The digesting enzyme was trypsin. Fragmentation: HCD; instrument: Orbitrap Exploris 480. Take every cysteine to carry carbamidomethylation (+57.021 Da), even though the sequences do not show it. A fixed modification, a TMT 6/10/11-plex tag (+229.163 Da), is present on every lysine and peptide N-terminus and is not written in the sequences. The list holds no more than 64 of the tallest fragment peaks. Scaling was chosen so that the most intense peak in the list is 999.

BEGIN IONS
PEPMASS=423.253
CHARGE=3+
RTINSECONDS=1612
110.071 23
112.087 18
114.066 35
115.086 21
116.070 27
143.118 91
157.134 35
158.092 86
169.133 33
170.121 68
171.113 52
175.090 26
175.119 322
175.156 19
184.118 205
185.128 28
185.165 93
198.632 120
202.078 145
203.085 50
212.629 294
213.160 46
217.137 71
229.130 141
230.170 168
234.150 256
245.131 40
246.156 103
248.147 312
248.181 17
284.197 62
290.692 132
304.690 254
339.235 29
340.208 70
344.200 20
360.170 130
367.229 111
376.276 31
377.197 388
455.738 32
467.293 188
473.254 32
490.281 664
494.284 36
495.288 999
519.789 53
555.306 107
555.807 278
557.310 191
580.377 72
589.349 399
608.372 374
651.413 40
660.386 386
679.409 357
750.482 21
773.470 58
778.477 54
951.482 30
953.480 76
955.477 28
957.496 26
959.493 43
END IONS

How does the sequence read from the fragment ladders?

A precursor at m/z 423.253 with charge 3+ means a neutral mass of 1266.737 Da.

y series, read from the C-terminus, starting from water plus a proton (19.018):
y1 175.119: +156.101 = R
y2 246.156: +71.037 = A
y3 377.197: +131.041 = M
y4 490.281: +113.084 = L/I
y5 589.349: +99.068 = V
y6 660.386: +71.037 = A
y7 773.470: +113.084 = L/I
From the last y ion up to MH+: 494.27 = a mass that would fit H + Q, after taking off the terminal +229.16

The b series is read from the N-terminus and starts from a proton (1.007):
b1 367.229: +366.222 = H with the terminal +229.16
b ion 495.288: +128.059 = a mass that would fit Q, or A + G
b ion 608.372: +113.084 = L/I
b ion 679.409: +71.037 = A
b ion 778.477: +99.068 = V

Reading, N- to C-terminus: H[128.059 Da]LAVLMAR (unresolved stretches are given as masses). Leu and Ile weigh the same, so both are written L.

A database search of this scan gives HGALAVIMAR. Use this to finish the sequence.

128.059: GA, 128.059 by calculation
Peptide mass: 1266.743 Da (calculated).

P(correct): 0.99
What each peak is:
175.119,y1
246.156,y2
377.197,y3
490.281,y4
589.349,y5
660.386,y6
773.470,y7
367.229,b1
184.118,b1++
212.629,b2++
495.288,b3
248.147,b3++
608.372,b4
304.690,b4++
679.409,b5
340.208,b5++
778.477,b6
158.092,y1-NH3
229.130,y2-NH3
360.170,y3-NH3
473.254,y4-NH3
339.235,a1
467.293,a3
580.377,a4
651.413,a5
750.482,a6
143.118,AV-CO internal
157.134,AL-CO internal
171.113,AV internal
175.090,MA-CO internal
185.128,AL internal
185.165,VI-CO internal
203.085,MA internal
213.160,VI internal
217.137,IM-CO internal
245.131,IM internal
284.197,LAV internal
344.200,VIM internal
110.071,immonium H
112.087,immonium R-NH3
230.170,intact tag